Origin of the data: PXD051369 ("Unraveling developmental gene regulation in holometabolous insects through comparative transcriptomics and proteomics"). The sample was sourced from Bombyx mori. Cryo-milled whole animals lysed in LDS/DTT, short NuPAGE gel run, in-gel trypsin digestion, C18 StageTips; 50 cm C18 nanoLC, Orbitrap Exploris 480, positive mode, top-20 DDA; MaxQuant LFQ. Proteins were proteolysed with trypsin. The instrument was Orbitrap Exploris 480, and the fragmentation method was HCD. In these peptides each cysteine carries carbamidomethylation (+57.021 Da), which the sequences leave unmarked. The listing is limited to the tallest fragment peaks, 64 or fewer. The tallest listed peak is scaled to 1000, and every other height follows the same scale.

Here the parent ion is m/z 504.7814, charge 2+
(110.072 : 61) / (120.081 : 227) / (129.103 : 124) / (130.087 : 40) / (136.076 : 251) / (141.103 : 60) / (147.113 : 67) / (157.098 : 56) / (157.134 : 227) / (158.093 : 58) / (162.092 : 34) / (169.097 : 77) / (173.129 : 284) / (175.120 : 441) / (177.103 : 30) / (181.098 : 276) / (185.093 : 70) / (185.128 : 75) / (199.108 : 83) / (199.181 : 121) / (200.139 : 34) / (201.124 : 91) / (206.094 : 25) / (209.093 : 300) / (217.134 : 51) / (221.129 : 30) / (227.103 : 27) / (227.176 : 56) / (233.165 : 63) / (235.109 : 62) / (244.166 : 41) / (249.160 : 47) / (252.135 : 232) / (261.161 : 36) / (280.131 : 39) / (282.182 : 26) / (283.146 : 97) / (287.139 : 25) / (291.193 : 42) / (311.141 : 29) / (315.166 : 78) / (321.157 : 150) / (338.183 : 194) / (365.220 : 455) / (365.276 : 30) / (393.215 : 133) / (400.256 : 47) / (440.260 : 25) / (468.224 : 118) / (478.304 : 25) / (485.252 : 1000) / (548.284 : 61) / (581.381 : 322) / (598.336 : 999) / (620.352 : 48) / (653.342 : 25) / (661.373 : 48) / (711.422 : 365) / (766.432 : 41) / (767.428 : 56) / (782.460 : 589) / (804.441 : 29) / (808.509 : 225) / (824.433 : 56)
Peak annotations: y1 at 175.12; y2 at 338.18; y3 at 485.25; y4 at 598.34; y5 at 711.42; y6 at 782.46; y7 2+ at 440.26; b2 at 227.10; y1-NH3 at 158.09; y2-NH3 at 321.16; y3-NH3 at 468.22; b2-H2O at 209.09; b3-H2O at 280.13; b4-H2O at 393.22; a2 at 199.11; internal PA-CO at 141.10; internal AL-CO at 157.13; internal PA at 169.10; internal AL at 185.13; internal LI-CO at 199.18; internal LI at 227.18; internal IF-CO at 233.17; internal IF at 261.16; internal PAL at 282.18; internal FY-CO at 283.15; internal FY at 311.14; imm. F at 120.08; imm. Y at 136.08
Top hit: EPALIFYR (0.99)
Modified residues: none | Calculated mass: 1007.5440 Da | Precursor error: +4.2 ppm | Backbone bonds with an ion: 7 of 7 | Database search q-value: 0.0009 | Measured neutral mass: 1007.548 Da | Stretches of unproven order: none